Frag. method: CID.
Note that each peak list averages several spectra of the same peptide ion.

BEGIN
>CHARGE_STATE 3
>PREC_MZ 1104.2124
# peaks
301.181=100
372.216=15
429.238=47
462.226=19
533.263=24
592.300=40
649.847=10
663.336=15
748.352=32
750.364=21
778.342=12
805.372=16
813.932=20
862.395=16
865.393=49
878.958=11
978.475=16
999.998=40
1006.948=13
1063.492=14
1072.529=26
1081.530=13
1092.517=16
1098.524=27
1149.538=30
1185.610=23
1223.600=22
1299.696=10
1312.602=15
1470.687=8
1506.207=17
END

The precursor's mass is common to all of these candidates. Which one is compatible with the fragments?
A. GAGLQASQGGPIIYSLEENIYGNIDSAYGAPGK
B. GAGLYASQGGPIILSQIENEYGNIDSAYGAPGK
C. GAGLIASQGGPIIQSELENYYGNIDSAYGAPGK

Answer: B

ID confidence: confident, 99%
Marked peaks: y3 301.181 | y4 372.216 | y5 429.238 | b5 462.226 | b6 533.263 | y6 592.300 | y7 663.336 | b8 748.352 | y8 750.364 | y15 2+ 778.342 | b9 805.372 | b10 862.395 | y9 865.393 | y10 978.475 | y19 2+ 1006.948 | y20 2+ 1063.492 | b12 1072.529 | y11 1092.517 | precursor-NH3 3+ 1098.524 | y12 1149.538 | b13 1185.610 | y13 1312.602